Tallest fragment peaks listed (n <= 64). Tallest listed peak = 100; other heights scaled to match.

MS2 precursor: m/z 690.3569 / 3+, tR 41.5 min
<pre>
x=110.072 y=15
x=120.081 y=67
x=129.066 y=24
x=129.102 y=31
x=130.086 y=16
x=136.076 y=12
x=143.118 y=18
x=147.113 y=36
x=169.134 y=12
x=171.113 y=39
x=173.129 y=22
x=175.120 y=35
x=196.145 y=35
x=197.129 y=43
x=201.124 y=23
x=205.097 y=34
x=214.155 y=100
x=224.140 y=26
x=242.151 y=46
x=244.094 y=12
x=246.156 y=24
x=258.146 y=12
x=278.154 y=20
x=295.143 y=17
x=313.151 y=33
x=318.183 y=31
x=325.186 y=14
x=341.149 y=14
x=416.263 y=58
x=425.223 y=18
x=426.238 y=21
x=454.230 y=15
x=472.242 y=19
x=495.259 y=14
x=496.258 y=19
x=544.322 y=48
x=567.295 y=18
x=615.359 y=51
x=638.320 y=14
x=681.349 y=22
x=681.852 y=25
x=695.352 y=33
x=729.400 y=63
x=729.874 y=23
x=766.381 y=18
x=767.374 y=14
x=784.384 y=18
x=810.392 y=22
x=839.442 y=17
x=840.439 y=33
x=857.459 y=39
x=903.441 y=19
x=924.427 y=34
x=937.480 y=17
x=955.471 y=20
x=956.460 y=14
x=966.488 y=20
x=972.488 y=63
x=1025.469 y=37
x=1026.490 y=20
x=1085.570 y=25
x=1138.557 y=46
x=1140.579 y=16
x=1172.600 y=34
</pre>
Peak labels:
129.07 int GA
143.12 a2
171.11 b2
173.13 int LS-CO
175.12 y1
201.12 int LS
214.16 a3
224.14 b3-H2O
242.15 b3
244.09 int DQ
246.16 y2
295.14 int PSQ-H2O
313.15 int PSQ
325.19 b4-H2O
416.26 y4
426.24 int PSQL
454.23 b5-H2O
472.24 b5
544.32 y5
615.36 y6
638.32 b7-H2O
729.40 y7
766.38 b8-H2O
784.38 b8
840.44 y8-NH3
857.46 y8
966.49 b10-H2O
972.49 y9
1085.57 y10
1172.60 y11
Proposed peptide: IGATEPSQLSIDQNAQGLAR
How sure: 99%
Theoretical neutral mass: 2068.0549 Da
Matched intensity: 54%
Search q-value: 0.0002
Neutral mass: 2068.049 Da

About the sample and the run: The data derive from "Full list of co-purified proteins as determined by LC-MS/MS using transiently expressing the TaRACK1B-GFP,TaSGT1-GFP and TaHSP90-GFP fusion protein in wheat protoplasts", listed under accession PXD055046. Biological source: Triticum aestivum. The sample: material: protoplasts; genotype: transient expression of TaSGT1-GFP; treatment: bait TaSGT1-GFP; time: 16 h after transfection; extract: immunoprecipitation eluate. Proteolysis was carried out with trypsin. Fragmented using HCD.